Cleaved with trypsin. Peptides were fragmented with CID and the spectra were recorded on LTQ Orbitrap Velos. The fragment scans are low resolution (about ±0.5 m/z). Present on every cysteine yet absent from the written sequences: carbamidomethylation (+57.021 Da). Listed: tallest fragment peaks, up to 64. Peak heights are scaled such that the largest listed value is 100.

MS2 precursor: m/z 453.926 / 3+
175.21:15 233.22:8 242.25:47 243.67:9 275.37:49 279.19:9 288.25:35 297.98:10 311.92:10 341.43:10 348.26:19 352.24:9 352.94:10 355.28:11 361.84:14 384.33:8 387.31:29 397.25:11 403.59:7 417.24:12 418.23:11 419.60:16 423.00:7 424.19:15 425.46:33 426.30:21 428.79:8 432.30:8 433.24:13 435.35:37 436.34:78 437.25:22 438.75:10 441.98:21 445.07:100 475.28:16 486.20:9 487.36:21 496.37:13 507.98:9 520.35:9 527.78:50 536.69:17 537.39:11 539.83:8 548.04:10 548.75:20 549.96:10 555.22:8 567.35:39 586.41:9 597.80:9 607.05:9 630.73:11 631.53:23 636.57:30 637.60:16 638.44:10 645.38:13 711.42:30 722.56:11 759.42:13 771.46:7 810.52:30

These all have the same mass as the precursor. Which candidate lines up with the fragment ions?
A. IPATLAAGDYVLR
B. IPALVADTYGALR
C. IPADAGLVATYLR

Choice A (IPATLAAGDYVLR). Matched b and y ions stand at 14 for A, 4 for B and 9 for C.

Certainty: firm
Ions assigned:
m/z 175.21: y1 +R
m/z 288.25: y2 +L
m/z 387.31: y3 +V
m/z 722.56: y6 +GDY
m/z 361.84: y6++
m/z 539.83: y10++
m/z 496.37: b5
m/z 567.35: b6 +A
m/z 348.26: b8++ +AG
m/z 810.52: b9 +D
m/z 487.36: b10++ +Y
m/z 275.37: b6-H2O++
m/z 527.78: b11-H2O++